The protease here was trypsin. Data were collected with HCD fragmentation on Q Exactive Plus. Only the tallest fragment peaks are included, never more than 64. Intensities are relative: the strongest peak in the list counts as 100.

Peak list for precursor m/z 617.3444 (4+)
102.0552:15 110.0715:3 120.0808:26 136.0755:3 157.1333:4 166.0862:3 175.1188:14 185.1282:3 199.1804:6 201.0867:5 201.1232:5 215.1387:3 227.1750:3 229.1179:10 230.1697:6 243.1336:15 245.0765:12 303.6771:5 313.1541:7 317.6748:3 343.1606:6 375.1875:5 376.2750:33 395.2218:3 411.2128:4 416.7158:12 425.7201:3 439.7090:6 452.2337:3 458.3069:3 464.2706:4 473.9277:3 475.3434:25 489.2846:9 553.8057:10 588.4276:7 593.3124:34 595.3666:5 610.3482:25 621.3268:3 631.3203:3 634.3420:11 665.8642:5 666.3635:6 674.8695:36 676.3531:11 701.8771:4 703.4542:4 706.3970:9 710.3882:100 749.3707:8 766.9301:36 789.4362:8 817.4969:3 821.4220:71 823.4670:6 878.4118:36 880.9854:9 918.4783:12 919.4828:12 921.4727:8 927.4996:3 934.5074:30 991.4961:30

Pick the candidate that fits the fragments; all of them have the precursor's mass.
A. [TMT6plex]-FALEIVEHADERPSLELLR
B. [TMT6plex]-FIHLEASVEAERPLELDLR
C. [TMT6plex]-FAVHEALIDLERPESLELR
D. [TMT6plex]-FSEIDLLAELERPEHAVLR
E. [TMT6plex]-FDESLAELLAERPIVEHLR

D, namely [TMT6plex]-FSEIDLLAELERPEHAVLR. Count the b and y ions that match: 1 for A, 1 for B, 1 for C, 16 for D and 4 for E.

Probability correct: 99%
Fragment annotation:
- 102.0552: immonium E
- 110.0715: immonium H
- 120.0808: immonium F
- 157.1333: int LA-CO
- 175.1188: y(1)
- 185.1282: int LA
- 199.1804: int LL-CO
- 201.0867: int AE
- 201.1232: int ID-CO
- 215.1387: int EI-CO
- 227.1750: int LL
- 229.1179: int ID
- 230.1697: intact tag
- 243.1336: int EI
- 458.3069: y(4)
- 464.2706: b(2)
- 473.9277: y(12) 3+
- 489.2846: y(8) 2+
- 553.8057: y(9) 2+
- 593.3124: b(3)
- 595.3666: y(5)
- 610.3482: y(10) 2+
- 665.8642: y(11)-H2O 2+
- 666.3635: y(11)-H2O 2+ isotope
- 674.8695: y(11) 2+
- 701.8771: y(12)-NH3 2+
- 706.3970: b(4)
- 710.3882: y(12) 2+
- 766.9301: y(13) 2+
- 821.4220: b(5)
- 880.9854: y(15) 2+
- 927.4996: b(14)-H2O 2+
- 934.5074: b(6)